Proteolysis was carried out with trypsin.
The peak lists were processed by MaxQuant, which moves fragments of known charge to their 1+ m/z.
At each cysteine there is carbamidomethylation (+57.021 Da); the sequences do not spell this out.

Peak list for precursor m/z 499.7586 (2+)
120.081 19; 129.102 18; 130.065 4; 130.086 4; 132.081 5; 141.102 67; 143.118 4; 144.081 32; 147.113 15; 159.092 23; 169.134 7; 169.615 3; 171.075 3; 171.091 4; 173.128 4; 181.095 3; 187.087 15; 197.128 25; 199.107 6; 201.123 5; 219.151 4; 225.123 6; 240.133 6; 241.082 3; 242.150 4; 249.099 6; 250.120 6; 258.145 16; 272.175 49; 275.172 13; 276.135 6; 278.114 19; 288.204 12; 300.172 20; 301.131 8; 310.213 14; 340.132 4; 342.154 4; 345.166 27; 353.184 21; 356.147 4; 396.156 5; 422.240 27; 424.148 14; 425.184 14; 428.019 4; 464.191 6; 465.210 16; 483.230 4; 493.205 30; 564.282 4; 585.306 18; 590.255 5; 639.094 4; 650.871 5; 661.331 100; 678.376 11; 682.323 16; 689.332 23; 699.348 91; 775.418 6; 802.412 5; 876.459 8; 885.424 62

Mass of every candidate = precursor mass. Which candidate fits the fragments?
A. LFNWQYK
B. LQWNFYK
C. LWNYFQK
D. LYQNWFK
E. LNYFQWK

Answer: C
Match counts for b and y ions: 3 for A, 4 for B, 7 for C, 2 for D and 2 for E.

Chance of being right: 0.99
Explained peaks: [(699.348, "y5"), (885.424, "y6"), (272.175, "a2"), (422.240, "y3"), (159.092, "immonium W"), (300.172, "b2"), (120.081, "immonium F"), (129.102, "y1-H2O"), (585.306, "y4"), (682.323, "y5-NH3"), (258.145, "y2-NH3"), (147.113, "y1"), (425.184, "internal NYF"), (275.172, "y2"), (464.191, "internal WNY"), (130.086, "y1-NH3")]